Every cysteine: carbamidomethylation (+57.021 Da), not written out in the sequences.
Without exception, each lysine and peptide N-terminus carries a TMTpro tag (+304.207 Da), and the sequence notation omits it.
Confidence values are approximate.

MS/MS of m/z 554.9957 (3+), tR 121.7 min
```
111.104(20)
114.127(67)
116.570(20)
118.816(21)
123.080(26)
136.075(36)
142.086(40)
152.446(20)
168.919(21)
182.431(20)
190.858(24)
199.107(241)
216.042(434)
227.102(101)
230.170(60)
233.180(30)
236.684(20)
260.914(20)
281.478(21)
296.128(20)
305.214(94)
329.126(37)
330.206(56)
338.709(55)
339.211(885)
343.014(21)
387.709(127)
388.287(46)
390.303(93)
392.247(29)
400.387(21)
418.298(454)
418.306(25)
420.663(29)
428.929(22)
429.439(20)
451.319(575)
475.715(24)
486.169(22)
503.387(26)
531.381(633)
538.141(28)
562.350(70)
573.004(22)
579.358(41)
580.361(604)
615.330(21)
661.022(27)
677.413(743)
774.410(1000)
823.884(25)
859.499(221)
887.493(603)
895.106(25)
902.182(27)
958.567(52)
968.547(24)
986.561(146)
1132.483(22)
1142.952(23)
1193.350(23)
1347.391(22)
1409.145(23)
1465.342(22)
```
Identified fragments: 451.319 y1, 580.361 y2, 677.413 y3, 339.211 y3(2+), 418.298 b1, 531.381 b2, 774.410 b3, 887.493 b4, 986.561 b5, 562.350 y2-H2O, 330.206 y3-H2O(2+), 968.547 b5-H2O, 390.303 a1, 503.387 a2, 859.499 a4, 958.567 a5, 199.107 internal-PE-CO, 227.102 internal-PE, 136.075 imm. Y, 216.042 imm. Y(ph), 305.214 intact tag
Top candidate: LIY(ph)LVPEK
Chance of being right: 0.99
PTMs: phosphorylation on Y3; Calculated monoisotopic mass: 1661.9654 Da; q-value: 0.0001; Protein match: Intersectin-2 (ITSN2, Q9NZM3); Protein's organism: Homo sapiens; Neutral mass: 1661.965 Da; Residues whose order the peaks leave open: none

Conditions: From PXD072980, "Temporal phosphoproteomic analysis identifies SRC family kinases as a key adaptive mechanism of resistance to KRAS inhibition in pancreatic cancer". The biological material was derived from Homo sapiens. Sample details: strain: Panc 04.03; material: pancreatic cancer cells. Enzyme: trypsin. The fragmentation method was HCD, and the measurements were made on Orbitrap Exploris 480.